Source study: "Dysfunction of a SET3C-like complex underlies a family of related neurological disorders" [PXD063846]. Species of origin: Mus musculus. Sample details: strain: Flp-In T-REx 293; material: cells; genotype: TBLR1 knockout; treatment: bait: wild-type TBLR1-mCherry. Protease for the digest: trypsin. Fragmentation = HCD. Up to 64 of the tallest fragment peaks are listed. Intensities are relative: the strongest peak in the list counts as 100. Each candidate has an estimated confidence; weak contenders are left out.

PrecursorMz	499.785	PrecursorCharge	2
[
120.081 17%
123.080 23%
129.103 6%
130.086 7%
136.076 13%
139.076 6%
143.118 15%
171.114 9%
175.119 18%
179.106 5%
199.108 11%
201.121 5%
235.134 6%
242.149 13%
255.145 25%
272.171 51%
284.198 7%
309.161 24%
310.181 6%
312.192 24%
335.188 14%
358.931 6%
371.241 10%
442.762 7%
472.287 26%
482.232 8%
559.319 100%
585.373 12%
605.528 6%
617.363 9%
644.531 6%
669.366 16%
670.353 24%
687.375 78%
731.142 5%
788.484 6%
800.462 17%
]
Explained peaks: y1 +R = 175.119, y2 +P = 272.171, y3 +V = 371.241, y5 +TS = 559.319, y6 +Q = 687.375, y7 +L = 800.462, b2 +TP = 199.108, b3 +L = 312.192, y2-NH3 = 255.145, y6-H2O = 669.366, y6-NH3 = 670.353, y6-H2O++ = 335.188, a2 = 171.114, a3 = 284.198, int LQ = 242.149
Rank 1: TPLQTSVPR [likely]; alternatively PTLSNTIPR [long shot]
Observed mass: 997.555 Da